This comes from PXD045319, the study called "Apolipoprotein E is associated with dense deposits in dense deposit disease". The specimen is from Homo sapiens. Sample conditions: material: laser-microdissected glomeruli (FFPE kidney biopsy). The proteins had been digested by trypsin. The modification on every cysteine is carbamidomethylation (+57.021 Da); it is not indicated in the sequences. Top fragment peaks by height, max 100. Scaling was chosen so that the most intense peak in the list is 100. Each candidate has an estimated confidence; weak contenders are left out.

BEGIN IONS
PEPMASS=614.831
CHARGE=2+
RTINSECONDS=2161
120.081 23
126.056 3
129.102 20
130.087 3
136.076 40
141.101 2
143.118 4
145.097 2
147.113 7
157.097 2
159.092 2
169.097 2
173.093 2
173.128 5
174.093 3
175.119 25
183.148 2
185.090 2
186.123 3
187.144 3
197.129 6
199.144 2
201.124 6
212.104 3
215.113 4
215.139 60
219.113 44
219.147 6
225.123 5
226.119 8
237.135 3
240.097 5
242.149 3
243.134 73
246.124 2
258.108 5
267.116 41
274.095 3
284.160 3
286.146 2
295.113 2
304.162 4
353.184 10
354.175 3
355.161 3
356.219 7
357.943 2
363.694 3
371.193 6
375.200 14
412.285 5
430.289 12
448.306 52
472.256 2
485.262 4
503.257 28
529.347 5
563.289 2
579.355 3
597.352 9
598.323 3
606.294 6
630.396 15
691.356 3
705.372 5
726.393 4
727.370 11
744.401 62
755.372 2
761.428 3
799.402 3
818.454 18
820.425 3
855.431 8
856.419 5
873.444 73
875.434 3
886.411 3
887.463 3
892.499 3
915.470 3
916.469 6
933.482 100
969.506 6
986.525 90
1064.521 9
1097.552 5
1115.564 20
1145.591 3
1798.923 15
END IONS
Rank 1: LELQ[Deamidated]QLQAER [firm, 99%]
Modifications: deamidation on Q4; Molecular formula: C52H89N15O19; Explained intensity: 46%
Fragment matches:
175.119	y1
215.139	a2
225.123	b2-H2O
242.149	internal QL
243.134	b2
258.108	internal Q[Deamidated]Q
304.162	y2
356.219	b3
363.694	y6-H2O²⁺
371.193	internal LQ[Deamidated]Q
375.200	y3
485.262	b4
503.257	y4
727.370	y6-NH3
744.401	y6
855.431	y7-H2O
856.419	y7-NH3
873.444	y7
969.506	y8-NH3
986.525	y8
1097.552	y9-H2O
1115.564	y9